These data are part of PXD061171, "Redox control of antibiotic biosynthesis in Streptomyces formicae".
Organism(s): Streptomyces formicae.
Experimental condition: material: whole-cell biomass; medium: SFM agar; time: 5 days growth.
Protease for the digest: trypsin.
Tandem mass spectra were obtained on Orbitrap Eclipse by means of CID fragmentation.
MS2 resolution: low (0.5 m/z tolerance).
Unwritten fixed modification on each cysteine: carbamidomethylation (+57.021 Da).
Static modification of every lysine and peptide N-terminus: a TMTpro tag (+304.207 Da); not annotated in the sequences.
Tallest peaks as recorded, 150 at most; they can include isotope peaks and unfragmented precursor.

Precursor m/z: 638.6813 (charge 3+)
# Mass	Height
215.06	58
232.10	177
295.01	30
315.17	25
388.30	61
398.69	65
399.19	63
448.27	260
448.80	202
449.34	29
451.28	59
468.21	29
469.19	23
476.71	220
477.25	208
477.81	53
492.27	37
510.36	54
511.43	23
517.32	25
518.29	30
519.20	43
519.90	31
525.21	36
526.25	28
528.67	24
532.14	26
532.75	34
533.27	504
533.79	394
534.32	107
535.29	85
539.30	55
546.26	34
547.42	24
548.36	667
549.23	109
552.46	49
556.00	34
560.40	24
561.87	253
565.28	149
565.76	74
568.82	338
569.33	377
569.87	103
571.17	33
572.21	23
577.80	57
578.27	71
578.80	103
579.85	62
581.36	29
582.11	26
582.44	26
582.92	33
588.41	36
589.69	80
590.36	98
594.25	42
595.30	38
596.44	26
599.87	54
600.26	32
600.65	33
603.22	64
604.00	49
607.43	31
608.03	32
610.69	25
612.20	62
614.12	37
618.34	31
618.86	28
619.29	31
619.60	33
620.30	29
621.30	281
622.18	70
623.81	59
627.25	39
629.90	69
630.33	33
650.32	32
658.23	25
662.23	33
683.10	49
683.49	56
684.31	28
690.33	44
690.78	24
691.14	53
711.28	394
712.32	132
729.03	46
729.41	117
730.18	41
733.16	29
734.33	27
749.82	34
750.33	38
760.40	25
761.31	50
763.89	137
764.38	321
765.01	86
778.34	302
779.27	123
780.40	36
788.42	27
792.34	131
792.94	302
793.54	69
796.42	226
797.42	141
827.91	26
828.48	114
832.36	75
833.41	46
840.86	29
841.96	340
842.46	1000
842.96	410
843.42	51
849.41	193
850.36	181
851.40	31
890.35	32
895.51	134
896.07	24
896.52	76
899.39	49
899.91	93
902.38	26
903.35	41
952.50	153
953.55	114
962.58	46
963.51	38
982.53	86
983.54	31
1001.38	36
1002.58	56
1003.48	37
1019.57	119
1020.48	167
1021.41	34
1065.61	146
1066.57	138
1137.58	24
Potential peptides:
* YASGLVGIAQDFGVNV, 0.90
Modifications: only the fixed ones; Molecular formula: C81[13C]7H137N19[15N]2O26; Intensity explained: 32%; Bond coverage: 12 of 15; Termini: one end was not made by the enzyme
Peak labels: y2 at 232.10, b6 2+ at 448.27, b1 at 468.21, b8 2+ at 533.27, y5 at 535.29, b2 at 539.30, b9 2+ at 569.33, y6 at 650.32, b12 2+ at 764.38, y7 at 778.34, y7 13C at 779.27, b13 2+ at 792.34, b5 at 796.42, b5 13C at 797.42, b14 2+ at 842.46, y8 at 849.41, b6 at 895.51, b7 at 952.50, b7 13C at 953.55, y10 at 1019.57, b8 at 1065.61